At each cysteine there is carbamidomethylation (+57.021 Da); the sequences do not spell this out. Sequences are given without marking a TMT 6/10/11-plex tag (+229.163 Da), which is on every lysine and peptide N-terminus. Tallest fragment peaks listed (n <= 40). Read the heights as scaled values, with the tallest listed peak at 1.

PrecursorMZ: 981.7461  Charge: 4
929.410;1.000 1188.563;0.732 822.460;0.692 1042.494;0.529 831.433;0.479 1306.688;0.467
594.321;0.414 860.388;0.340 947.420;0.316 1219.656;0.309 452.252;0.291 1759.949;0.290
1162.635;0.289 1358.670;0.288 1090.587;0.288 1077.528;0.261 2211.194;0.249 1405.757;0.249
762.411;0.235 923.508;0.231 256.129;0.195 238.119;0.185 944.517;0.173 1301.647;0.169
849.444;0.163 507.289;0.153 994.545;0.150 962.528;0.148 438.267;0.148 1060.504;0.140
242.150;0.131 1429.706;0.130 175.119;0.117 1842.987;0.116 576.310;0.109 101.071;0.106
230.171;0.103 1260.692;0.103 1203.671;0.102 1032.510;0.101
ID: AHSS[Phospho]PASLQLGAVSPGTLT[Phospho]PTGVVSGPAATPTAQHLR
Posterior probability: 45%
Close rivals: AHS[Phospho]SPASLQLGAVSPGTLT[Phospho]PTGVVSGPAATPTAQHLR, 30%; AHSS[Phospho]PASLQLGAVS[Phospho]PGTLTPTGVVSGPAATPTAQHLR, 10%; AHS[Phospho]SPASLQLGAVS[Phospho]PGTLTPTGVVSGPAATPTAQHLR, 5%
Protein: Transcriptional coactivator YAP1 (YAP1, P46937)
Neutral mass: 3922.955 Da
Annotation for the leading candidate:
ion	m/z
b7-H2O	929.41
b9	1188.56
y7	822.46
b8-H2O	1042.49
y13	1306.69
b4-H3PO4	594.32
b6	860.39
b7	947.42
y12	1219.66
y18	1759.95
y11	1162.64
b11	1358.67
b9-H3PO4	1090.59
y23-H3PO4	2211.19
y14	1405.76
b6-H3PO4	762.41
y8	923.51
PAS internal	256.13
PAS-H2O internal	238.12
b10	1301.65
b7-H3PO4	849.44
b3-H2O	507.29
y9	994.55
b8-H3PO4	962.53
b2	438.27
b8	1060.50
LQ internal	242.15
b12	1429.71
y1	175.12
y19-H3PO4	1842.99
Imm-Q	101.07
whole tag	230.17
b11-H3PO4	1260.69
b10-H3PO4	1203.67
a8	1032.51

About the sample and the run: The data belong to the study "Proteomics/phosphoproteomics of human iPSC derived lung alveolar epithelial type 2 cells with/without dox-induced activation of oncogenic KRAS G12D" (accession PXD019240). Sample source (organism): Homo sapiens. Recorded for this sample: strain: iPSC line with NKX2-1 GFP and SFTPC tdTomato reporters; material: iPSC-derived alveolar epithelial type 2 cells; genotype: doxycycline-inducible KRAS G12D in AAVS1; extract: phosphopeptide enrichment; tmt mix: doxycycline vs vehicle. Protease for the digest: trypsin. Mass spectrometer used: Q Exactive HF-X. The peak lists were processed by MaxQuant, which moves fragments of known charge to their 1+ m/z.